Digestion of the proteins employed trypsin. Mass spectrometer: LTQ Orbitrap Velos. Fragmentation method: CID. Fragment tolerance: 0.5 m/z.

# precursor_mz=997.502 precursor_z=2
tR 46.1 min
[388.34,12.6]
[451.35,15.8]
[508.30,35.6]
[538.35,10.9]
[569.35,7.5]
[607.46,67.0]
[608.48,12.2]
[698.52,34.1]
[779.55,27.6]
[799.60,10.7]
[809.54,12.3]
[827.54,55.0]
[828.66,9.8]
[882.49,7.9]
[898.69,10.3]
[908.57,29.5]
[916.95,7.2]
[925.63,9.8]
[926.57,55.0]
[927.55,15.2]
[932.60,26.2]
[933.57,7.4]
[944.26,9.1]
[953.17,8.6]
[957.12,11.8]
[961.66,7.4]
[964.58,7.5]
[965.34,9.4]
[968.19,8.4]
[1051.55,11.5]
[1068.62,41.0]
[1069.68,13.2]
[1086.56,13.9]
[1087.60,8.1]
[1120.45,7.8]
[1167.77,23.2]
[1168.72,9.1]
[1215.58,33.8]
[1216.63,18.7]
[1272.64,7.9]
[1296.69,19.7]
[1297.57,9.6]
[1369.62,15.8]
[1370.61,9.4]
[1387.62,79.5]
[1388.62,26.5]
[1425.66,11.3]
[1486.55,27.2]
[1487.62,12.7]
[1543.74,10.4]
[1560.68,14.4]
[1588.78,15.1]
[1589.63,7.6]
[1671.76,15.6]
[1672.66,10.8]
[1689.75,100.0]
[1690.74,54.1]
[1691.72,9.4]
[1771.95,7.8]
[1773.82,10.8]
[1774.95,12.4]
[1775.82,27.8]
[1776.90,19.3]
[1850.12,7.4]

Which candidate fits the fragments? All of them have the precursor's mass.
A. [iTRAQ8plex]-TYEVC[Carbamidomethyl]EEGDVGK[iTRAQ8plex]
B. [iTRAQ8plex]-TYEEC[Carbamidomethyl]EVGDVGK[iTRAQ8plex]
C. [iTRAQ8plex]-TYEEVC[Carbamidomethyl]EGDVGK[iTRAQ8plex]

Final answer: C, [iTRAQ8plex]-TYEEVC[Carbamidomethyl]EGDVGK[iTRAQ8plex].

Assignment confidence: confident, 99%
Labelled peaks: y1 at 451.35; y2 at 508.30; b2 at 569.35; y3 at 607.46; y3 13C at 608.48; b3 at 698.52; y5 at 779.55; b4-H2O at 809.54; b4 at 827.54; b4 13C at 828.66; y6 at 908.57; b5 at 926.57; b5 13C at 927.55; y7-NH3 at 1051.55; y7 at 1068.62; y7 13C at 1069.68; b6 at 1086.56; b6 13C at 1087.60; y8 at 1167.77; y8 13C at 1168.72; b7 at 1215.58; b7 13C at 1216.63; b8 at 1272.64; y9 at 1296.69; y9 13C at 1297.57; b9-H2O at 1369.62; b9-H2O 13C at 1370.61; b9 at 1387.62; b9 13C at 1388.62; y10 at 1425.66; b11 at 1543.74; y11 at 1588.78; y11 13C at 1589.63